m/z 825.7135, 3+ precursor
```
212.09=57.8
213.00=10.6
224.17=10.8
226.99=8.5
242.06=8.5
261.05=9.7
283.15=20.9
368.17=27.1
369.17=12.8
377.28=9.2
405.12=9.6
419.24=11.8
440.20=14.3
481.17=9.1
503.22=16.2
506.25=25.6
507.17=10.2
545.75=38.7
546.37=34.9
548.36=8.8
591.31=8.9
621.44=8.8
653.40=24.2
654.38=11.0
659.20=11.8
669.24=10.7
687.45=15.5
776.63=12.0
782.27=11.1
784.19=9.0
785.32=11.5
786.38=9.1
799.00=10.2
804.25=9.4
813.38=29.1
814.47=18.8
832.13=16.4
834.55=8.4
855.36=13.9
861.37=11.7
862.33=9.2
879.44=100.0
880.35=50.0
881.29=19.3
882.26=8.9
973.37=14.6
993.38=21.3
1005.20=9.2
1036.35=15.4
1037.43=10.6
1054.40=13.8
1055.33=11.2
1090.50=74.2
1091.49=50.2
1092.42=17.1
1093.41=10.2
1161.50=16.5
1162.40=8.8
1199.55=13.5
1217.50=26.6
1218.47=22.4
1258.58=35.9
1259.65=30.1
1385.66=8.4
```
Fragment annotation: y2 +NK = 261.05; y4 +TG = 419.24; y5 +S = 506.25; y6 +F = 653.40; y7 +E = 782.27; y8 +P = 879.44; y8++ = 440.20; y9 +N = 993.38; y10 +P = 1090.50; y10++ = 545.75; y11 +A = 1161.50; y12 +P = 1258.58; y16++ = 832.13; b3 +FGY = 368.17; b8 = 813.38; b12 = 1217.50; b14 +PA = 1385.66; b16++ +PN = 799.00; y8-H2O = 861.37; b11-H2O = 1036.35; b12-H2O = 1199.55; a4 = 503.22; a8 = 785.32; b11 or y21++ = 1054.40; y5 iso1 = 507.17; y6 iso1 = 654.38; b8 iso1 = 814.47; y8 iso1 = 880.35; b11-H2O iso1 = 1037.43; y10 iso1 = 1091.49; y11 iso1 = 1162.40; b12 iso1 = 1218.47; y12 iso1 = 1259.65
Best candidate: FGYYPGGAPGSYPAPNPEFSTGNK
How sure: 0.99
Alternatives: n/a
Chemical formula: C115H155N27O35
Precursor mass error: +0.3 ppm
Explained intensity: 66%
Backbone bonds with an ion: 12 of 23
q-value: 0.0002
Neutral mass: 2474.119 Da
Residues the ladder does not order: F1-Y3, Y4-A8, P9-Y12, T21-G22, N23-K24

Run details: Material from Arabidopsis thaliana was analysed. Conditions of this sample: genotype: DCS6 overexpression (YFP tag); treatment: immunoprecipitation bait DCS6 (YFP tag). Digestion was done with trypsin. Instrument and fragmentation method: Orbitrap Fusion, HCD. Fragment tolerance: 0.5 m/z.